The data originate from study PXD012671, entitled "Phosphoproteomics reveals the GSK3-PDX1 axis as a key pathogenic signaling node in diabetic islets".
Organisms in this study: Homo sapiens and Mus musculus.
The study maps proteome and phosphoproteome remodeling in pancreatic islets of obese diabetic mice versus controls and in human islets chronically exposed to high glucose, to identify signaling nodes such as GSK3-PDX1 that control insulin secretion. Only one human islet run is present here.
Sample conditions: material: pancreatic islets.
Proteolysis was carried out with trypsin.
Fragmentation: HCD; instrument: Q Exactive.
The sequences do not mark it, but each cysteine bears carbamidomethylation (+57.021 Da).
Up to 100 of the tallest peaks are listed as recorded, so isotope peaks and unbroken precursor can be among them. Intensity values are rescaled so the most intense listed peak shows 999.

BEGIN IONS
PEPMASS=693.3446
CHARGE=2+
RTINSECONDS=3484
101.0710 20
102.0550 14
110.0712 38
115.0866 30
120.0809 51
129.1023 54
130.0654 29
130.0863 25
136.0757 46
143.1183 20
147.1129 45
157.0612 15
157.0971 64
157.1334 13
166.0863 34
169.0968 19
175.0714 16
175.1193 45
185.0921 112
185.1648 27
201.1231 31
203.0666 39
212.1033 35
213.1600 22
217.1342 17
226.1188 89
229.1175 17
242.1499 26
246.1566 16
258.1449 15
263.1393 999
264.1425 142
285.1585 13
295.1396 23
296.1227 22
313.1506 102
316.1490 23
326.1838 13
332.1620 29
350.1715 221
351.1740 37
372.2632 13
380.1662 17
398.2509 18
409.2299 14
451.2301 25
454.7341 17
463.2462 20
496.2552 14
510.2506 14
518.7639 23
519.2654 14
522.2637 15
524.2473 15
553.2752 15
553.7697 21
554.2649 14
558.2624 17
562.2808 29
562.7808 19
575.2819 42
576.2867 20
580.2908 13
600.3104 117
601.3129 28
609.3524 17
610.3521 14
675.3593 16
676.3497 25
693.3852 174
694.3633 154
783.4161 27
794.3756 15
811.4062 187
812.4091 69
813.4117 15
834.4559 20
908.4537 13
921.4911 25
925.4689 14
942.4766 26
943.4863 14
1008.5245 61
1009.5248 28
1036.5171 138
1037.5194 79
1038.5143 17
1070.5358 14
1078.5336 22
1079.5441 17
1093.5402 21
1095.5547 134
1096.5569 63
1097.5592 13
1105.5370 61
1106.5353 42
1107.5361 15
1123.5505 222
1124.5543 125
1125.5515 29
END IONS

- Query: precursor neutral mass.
  1384.675 Da, obtained as 2 × (m/z − 1.00728).

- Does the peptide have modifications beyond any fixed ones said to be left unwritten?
  No modifications to list.

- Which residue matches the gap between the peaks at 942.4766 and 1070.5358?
  With a residue mass of 128.0586, glutamine (Q) matches the gap of 128.0592.

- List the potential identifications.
  SDLQRPNPQSPF 0.99

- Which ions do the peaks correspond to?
  101.0710 (immonium Q), 120.0809 (immonium F), 157.0971 (int(SP-CO)), 166.0863 (y1), 175.0714 (a2), 185.0921 (int(SP)), 201.1231 (int(DL-CO)), 203.0666 (b2), 212.1033 (int(PN)), 226.1188 (int(PQ)), 229.1175 (int(DL)), 242.1499 (int(LQ)), 263.1393 (y2), 264.1425 (y2 isotope), 295.1396 (int(PQS-H2O)), 313.1506 (int(PQS)), 316.1490 (b3), 332.1620 (y3-H2O), 350.1715 (y3), 351.1740 (y3 isotope), 398.2509 (int(LQR)), 454.7341 (b8²⁺), 510.2506 (b9-NH3²⁺), 518.7639 (b9²⁺), 519.2654 (b9²⁺ isotope), 524.2473 (int(PNPQS)), 553.2752 (b10-H2O²⁺), 553.7697 (b10-NH3²⁺), 562.2808 (b10²⁺), 562.7808 (b10²⁺ isotope), 575.2819 (y5), 576.2867 (y5 isotope), 600.3104 (b5), 601.3129 (b5 isotope), 783.4161 (a7), 794.3756 (b7-NH3), 811.4062 (b7), 812.4091 (b7 isotope), 813.4117 (b7 2nd isotope), 908.4537 (b8), 942.4766 (y8), 943.4863 (y8 isotope), 1008.5245 (a9), 1009.5248 (a9 isotope), 1036.5171 (b9), 1037.5194 (b9 isotope), 1038.5143 (b9 2nd isotope), 1070.5358 (y9), 1095.5547 (a10), 1096.5569 (a10 isotope), 1097.5592 (a10 2nd isotope), 1105.5370 (b10-H2O), 1106.5353 (b10-H2O isotope), 1107.5361 (b10-H2O 2nd isotope), 1123.5505 (b10), 1124.5543 (b10 isotope), 1125.5515 (b10 2nd isotope)

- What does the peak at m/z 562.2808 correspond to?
  m/z 562.2808 is identified as b10²⁺, representing the first 10 residues (SDLQRPNPQS), charge 2+.

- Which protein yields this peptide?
  Mucin-13 (MUC13, Q9H3R2, Homo sapiens), residues 348 to 359.